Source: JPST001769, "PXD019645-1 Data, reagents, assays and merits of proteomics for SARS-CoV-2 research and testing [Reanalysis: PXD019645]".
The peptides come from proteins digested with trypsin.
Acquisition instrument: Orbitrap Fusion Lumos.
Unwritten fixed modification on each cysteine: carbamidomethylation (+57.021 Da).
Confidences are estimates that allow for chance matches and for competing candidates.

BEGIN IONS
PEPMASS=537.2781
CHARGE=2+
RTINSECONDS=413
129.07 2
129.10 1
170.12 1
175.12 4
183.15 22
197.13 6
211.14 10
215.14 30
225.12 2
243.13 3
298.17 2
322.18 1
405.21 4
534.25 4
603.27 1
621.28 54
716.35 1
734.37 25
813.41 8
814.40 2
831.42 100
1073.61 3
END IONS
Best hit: EIPLSETER
Est. probability: 99%
Next best: none found
Formula: C45H76N12O18 | Mass error: +1.5 ppm | Bond coverage: 6 of 8 | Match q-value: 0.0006 | Neutral mass: 1072.542 Da | Order not fixed by the main ion series: E1-I2, T7-E8
Peak assignments: 175.12 = y_1 | 183.15 = internal IP-CO | 211.14 = internal IP | 215.14 = a_2 | 225.12 = b_2-H2O | 243.13 = b_2 | 298.17 = internal PLS | 322.18 = b_3-H2O | 405.21 = y_3 | 534.25 = y_4 | 603.27 = y_5-H2O | 621.28 = y_5 | 716.35 = y_6-H2O | 734.37 = y_6 | 813.41 = y_7-H2O | 814.40 = y_7-NH3 | 831.42 = y_7